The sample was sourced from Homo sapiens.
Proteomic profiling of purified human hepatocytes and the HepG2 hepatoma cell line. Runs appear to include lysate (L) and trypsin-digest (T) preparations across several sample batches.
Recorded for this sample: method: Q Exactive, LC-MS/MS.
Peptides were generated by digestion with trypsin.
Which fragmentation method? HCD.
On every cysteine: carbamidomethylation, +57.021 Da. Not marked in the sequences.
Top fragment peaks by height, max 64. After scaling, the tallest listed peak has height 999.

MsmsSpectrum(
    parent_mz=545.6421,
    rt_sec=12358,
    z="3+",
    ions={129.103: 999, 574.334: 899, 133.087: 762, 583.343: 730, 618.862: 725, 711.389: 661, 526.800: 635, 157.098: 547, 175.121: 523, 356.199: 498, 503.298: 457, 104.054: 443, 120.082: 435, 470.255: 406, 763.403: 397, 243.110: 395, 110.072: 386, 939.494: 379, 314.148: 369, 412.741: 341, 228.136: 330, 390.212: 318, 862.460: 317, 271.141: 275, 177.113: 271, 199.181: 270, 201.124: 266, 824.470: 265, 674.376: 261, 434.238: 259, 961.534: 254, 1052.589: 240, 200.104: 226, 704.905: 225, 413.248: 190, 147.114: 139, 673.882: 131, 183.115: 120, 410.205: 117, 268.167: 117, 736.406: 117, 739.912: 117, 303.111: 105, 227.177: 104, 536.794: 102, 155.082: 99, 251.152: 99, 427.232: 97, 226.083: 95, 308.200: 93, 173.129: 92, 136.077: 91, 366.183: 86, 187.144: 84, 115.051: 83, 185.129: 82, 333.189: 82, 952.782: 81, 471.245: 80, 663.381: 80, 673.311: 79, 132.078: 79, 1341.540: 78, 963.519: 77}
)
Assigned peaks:
a1+	129.10
y6+	574.33
y11++	583.34
y12++	618.86
y7+	711.39
y10++	526.80
b1+	157.10
y1+	175.12
y7++	356.20
y5+	503.30
y9++	470.26
int NQ	243.11
imm(H)	110.07
y9+	939.49
int NQA	314.15
y8++	412.74
y4+	390.21
b2+	271.14
int LL-CO	199.18
y8+	824.47
y13-NH3++	674.38
y10+	1052.59
int QA	200.10
y13-H2O++	673.88
y14++	739.91
int LL	227.18
int LH	251.15
int NQAL	427.23
int AL	185.13
y3+	333.19
Call: [Carbamyl]-LNQALLDLHALGSAR, probability 0.99
Modified residues: carbamylation on the N-terminus
Formula: C70H119N23O22
Intensity explained: 65%
Protein: Ferritin light chain (FTL, P02792)
Protein positions: 107-121
Protein's organism: Homo sapiens
Order not fixed by the main ion series: S13-A14